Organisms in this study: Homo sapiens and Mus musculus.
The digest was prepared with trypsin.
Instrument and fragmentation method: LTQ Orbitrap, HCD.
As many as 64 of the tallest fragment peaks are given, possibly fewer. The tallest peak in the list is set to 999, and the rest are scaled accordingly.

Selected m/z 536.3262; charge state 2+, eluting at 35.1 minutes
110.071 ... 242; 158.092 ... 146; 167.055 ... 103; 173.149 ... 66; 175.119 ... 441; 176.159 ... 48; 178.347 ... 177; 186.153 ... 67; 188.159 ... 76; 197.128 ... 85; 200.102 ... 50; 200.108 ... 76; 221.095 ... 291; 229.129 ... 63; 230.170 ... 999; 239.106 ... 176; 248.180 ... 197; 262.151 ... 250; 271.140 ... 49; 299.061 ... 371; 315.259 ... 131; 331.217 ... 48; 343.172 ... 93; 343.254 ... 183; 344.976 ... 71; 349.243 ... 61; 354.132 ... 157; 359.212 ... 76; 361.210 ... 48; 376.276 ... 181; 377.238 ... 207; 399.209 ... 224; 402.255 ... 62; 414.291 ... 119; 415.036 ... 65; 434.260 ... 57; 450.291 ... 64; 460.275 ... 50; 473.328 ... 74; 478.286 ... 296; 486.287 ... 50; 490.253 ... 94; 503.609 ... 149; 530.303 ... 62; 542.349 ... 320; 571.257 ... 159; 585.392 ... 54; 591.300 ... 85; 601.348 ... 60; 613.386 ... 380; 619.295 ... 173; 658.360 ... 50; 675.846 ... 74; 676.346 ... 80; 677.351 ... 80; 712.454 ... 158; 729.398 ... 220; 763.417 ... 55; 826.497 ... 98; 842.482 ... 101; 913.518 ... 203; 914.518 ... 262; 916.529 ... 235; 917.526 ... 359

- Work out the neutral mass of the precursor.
  Result 1070.638 Da; calc: (m/z − 1.00728) × 2.

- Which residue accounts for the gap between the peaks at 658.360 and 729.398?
  The residue mass of alanine (A) is 71.037, which matches the gap of 71.038.

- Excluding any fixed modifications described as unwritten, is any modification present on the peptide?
  Yes, a TMT 6/10/11-plex tag on the N-terminus.

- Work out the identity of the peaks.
  y1-NH3 158.092
y1 175.119
y2-NH3 229.129
whole tag 230.170
int(AQA) 271.140
a1 315.259
y3-NH3 343.172
b1 343.254
b2 414.291
y5 530.303
b3 542.349
a4 585.392
b4 613.386
y6 658.360
b5 712.454
y7 729.398
b6 826.497

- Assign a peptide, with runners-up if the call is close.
  [TMT6plex]-LAQAVNAR, probability 0.99

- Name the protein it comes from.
  Ubiquitin-like modifier-activating enzyme 1 (UBA1, P22314, Homo sapiens), residues 361 to 368; the same sequence is also encoded elsewhere (other genes: 1).

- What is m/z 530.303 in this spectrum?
  It is y5 at m/z 530.303: the last 5 residues (AVNAR), charge 1+.

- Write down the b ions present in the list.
  b1, b2, b3, b4, b5 and b6.